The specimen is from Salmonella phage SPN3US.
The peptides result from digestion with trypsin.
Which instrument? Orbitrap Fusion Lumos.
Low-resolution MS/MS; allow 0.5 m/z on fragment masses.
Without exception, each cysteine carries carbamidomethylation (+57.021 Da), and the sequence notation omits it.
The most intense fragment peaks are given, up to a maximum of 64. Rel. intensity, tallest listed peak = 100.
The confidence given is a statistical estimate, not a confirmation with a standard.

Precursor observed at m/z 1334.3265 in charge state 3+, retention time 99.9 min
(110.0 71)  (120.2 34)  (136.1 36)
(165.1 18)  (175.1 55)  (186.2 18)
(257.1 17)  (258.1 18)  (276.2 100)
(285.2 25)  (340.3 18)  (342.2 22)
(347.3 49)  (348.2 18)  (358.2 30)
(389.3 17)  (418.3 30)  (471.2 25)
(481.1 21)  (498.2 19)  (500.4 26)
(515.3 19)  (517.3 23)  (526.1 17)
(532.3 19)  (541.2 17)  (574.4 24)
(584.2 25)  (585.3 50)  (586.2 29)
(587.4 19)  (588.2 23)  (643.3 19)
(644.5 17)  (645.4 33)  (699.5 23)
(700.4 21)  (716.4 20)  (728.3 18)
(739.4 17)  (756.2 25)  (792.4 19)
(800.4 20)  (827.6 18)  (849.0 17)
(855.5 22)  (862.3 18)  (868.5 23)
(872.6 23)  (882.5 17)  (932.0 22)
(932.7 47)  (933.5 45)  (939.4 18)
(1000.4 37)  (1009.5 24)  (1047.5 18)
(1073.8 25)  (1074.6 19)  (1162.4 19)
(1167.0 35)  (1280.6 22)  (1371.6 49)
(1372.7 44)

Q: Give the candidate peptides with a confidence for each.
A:
1. FQAANLQVHNIYAEYVHFADLNAPLNDSEQAQLTR, probability 0.98

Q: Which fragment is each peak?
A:
  110.0 imm. H
  120.2 imm. F
  136.1 imm. Y
  175.1 y(1)
  258.1 b(2)-H2O or y(2)-H2O
  276.2 y(2) or b(2)
  347.3 b(3)
  389.3 y(3)
  418.3 b(4)
  500.4 y(4)-NH3
  515.3 b(5)-NH3
  517.3 y(4)
  532.3 b(5)
  588.2 y(5)
  645.4 b(6)
  699.5 y(6)-NH3
  716.4 y(6)
  800.4 b(14)^2+
  855.5 b(8)-NH3
  872.6 b(8)
  932.7 y(8)
  1000.4 b(17)^2+
  1009.5 b(9)
  1047.5 y(9)
  1073.8 b(18)^2+
  1162.4 b(31)^3+
  1167.0 b(20)^2+
  1280.6 b(22)^2+
  1371.6 y(12)
  1372.7 y(12) M+1

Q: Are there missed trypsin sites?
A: It has none.

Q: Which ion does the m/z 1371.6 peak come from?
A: m/z 1371.6 represents y(12), namely the last 12 residues (PLNDSEQAQLTR), charge 1+.

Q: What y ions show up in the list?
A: y1, y3, y4, y5, y6, y8, y9 and y12.